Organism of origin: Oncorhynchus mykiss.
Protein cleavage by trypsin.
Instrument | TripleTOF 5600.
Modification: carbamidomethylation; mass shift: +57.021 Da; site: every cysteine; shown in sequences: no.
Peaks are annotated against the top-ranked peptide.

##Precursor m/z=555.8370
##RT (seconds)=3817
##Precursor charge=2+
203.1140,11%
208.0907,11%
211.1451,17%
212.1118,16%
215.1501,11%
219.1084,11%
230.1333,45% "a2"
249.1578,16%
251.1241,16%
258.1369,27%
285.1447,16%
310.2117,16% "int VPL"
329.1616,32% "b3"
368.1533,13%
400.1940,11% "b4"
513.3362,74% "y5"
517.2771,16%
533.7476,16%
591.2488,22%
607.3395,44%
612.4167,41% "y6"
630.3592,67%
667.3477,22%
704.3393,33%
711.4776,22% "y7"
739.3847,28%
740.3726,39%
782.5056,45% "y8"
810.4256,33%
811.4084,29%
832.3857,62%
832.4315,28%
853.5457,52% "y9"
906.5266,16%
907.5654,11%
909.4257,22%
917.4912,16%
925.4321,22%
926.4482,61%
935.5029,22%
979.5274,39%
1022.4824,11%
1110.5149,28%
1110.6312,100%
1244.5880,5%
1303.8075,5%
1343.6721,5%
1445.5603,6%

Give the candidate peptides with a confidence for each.
AWAAVVPLVGK (0.99)

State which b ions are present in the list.
b3 and b4.